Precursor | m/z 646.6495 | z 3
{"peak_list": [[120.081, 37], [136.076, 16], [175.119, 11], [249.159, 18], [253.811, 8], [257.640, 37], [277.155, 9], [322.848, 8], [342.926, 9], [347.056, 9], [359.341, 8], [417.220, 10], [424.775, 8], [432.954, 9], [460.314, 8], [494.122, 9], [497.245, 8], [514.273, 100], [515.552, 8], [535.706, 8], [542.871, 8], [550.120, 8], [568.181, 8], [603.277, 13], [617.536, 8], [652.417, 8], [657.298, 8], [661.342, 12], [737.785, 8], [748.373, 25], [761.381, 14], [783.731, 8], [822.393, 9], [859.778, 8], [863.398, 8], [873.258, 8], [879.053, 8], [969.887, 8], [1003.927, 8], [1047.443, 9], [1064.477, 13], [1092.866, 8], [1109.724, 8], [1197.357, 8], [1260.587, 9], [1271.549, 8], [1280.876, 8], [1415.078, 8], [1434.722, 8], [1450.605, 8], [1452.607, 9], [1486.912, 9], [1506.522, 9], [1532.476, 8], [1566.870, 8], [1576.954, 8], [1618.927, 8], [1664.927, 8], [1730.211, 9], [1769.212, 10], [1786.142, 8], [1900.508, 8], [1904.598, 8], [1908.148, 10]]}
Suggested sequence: YLGEGQLLNSDSFPGNAR (0.99)
Chemical formula: C84H128N24O29
Matched intensity: 46%
Bonds covered: 9 of 17
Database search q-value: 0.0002
Source protein: NADP-dependent glyceraldehyde-3-phosphate dehydrogenase (CHLRE_12g556600v5, A0A2K3D5S6)
Protein's organism: Chlamydomonas reinhardtii
Residues whose order the peaks leave open: Y1-L2, G3-L7, N9-S10, G15-A17
Marked peaks:
- y1 +R, 175.119
- y4 +GNA, 417.220
- y5 +P, 514.273
- y5(2+), 257.640
- y6 +F, 661.342
- y7 +S, 748.373
- y8 +D, 863.398
- y10 +NS, 1064.477
- b2 +YL, 277.155
- b7, 761.381
- y5-NH3, 497.245
- y10-NH3, 1047.443
- y16-H2O(2+), 822.393
- a2, 249.159
- Imm-F, 120.081
- Imm-Y, 136.076

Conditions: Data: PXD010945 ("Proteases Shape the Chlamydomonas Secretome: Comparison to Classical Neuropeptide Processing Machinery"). The biological material was derived from Chlamydomonas reinhardtii. Conditions of this sample: material: soluble secretome of mating gametes; extract: SDS-PAGE gel slice, tryptic digest. Proteolysis: trypsin. The mass spectrometer used for acquisition was Orbitrap Fusion.